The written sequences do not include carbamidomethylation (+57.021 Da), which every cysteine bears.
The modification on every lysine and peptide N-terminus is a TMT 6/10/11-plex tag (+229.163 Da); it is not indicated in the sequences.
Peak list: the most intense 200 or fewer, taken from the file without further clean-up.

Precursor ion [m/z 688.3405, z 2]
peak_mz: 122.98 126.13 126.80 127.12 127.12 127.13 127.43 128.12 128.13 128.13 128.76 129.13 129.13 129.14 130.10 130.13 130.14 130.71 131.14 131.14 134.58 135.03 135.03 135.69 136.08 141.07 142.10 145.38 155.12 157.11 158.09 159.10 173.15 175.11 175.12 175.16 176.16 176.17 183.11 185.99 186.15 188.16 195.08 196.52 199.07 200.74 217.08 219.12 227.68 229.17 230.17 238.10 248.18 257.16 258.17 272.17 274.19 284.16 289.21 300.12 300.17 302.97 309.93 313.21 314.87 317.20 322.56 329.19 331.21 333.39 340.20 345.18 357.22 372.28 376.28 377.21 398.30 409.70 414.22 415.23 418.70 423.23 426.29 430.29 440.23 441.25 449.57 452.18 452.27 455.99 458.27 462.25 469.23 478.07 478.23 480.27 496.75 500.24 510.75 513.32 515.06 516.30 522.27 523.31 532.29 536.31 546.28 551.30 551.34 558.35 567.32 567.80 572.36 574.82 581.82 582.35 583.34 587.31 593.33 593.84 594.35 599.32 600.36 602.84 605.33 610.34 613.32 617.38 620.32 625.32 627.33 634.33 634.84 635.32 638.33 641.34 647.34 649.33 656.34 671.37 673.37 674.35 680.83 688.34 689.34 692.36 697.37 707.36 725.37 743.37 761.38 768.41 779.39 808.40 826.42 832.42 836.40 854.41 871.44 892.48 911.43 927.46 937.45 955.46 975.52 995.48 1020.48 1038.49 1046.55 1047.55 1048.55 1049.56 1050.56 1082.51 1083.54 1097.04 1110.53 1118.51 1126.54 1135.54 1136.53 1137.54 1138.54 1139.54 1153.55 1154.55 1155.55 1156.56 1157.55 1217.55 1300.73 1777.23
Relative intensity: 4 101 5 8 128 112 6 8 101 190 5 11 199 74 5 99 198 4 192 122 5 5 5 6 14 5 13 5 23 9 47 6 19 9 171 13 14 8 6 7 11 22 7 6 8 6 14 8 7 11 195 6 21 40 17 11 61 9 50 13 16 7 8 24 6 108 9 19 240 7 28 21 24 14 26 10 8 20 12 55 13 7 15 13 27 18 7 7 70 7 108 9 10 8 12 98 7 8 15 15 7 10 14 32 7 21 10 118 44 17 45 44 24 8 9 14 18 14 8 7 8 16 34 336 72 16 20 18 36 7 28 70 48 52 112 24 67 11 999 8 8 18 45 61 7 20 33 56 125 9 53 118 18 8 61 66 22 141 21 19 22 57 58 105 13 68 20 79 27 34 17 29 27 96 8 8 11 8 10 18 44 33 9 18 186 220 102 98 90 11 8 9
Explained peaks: {"656.34": "precursor-CH4SO++", "129.13": "tag reporter", "130.14": "tag reporter", "230.17": "whole tag", "131.14": "tag reporter", "128.13": "tag reporter", "175.12": "y1+", "854.41": "b6+", "127.12": "tag reporter", "725.37": "b5+", "131.14": "tag reporter", "551.30": "b3+", "127.13": "tag reporter", "638.33": "b4+", "458.27": "y4-CH4SO+", "317.20": "b1+", "955.46": "b7+", "128.13": "tag reporter", "126.13": "tag reporter", "130.13": "tag reporter", "480.27": "b2+", "1038.49": "b8-CH4SO+", "129.14": "tag reporter", "452.27": "a2+", "995.48": "y9-CH4SO+", "832.42": "y8-CH4SO+", "826.42": "a6+", "274.19": "y2+", "688.34": "precursor++", "937.45": "b7-H2O+", "927.46": "a7+", "707.36": "b5-H2O+", "761.38": "y7-CH4SO+", "289.21": "a1+", "158.09": "y1-NH3+", "257.16": "y2-NH3+", "620.32": "b4-H2O+", "697.37": "a5+", "523.31": "a3+", "357.22": "y3-CH4SO+", "836.40": "b6-H2O+", "674.35": "y6-CH4SO+", "610.34": "a4+", "587.31": "y5-CH4SO+", "136.08": "imm Y", "522.27": "y4+", "129.13": "tag reporter", "157.11": "y1-H2O+", "462.25": "b2-H2O+", "127.12": "tag reporter", "128.12": "tag reporter"}
Candidates, best first:
  SYASSETM(+15.99)VR (prob. 99%)
Mods: oxidation on M8
Molecular formula: C54[13C]4H95N14[15N]O21S
Monoisotopic mass: 1374.6652 Da
Precursor error: +0.9 ppm
Cleavages seen: 9 of 9
Protein's organism: Rattus norvegicus
Precursor neutral mass: 1374.666 Da
Order not shown by the fragments: none

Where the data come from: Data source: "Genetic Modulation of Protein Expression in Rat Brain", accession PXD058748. Organism: Rattus norvegicus. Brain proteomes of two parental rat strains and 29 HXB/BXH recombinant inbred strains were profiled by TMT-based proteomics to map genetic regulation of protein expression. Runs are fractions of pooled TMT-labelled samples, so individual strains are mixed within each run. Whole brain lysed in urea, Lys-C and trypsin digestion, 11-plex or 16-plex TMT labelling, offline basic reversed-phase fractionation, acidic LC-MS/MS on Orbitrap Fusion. Sample conditions: material: whole brain. The proteins were cleaved with trypsin. Tandem mass spectra were obtained on Orbitrap Fusion by means of HCD fragmentation.